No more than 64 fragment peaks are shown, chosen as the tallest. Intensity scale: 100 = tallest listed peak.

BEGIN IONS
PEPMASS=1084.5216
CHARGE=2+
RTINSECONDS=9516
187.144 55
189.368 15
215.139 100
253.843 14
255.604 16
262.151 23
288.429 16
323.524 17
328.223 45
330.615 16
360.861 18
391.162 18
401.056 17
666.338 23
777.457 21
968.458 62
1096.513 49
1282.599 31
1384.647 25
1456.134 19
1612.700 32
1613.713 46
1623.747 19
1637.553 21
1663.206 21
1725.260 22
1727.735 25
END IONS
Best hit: TLLLDGGDTWQGSGTAFWSR - very likely, 90%
Molecular formula: C97H142N26O31
Calculated mass: 2167.0334 Da
Matched intensity: 66%
Backbone bonds with an ion: 9 of 19
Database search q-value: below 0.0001
Source protein: Sulfur oxidation protein SoxB (soxB, Q8KDM5)
Protein positions: 169-188
Species: Chlorobaculum tepidum
Stretches of unproven order: T1-L2, G6-T9, G12-T15, A16-W18, S19-R20
What each peak is:
| m/z | ion |
|---|---|
| 187.144 | a2 |
| 215.139 | b2 |
| 262.151 | y2 |
| 328.223 | b3 |
| 666.338 | y5 |
| 968.458 | y9 |
| 1096.513 | y10 |
| 1282.599 | y11 |
| 1384.647 | b14-NH3 |
| 1612.700 | y15 |
| 1613.713 | y15 iso1 |
| 1727.735 | y16 |

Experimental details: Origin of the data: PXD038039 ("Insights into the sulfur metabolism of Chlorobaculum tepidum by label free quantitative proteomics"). Material from Chlorobaculum tepidum TLS was analysed. The sample: material: whole cell lysate; time: 40 hours post incubation. Proteins were digested with trypsin. Dissociation method: HCD.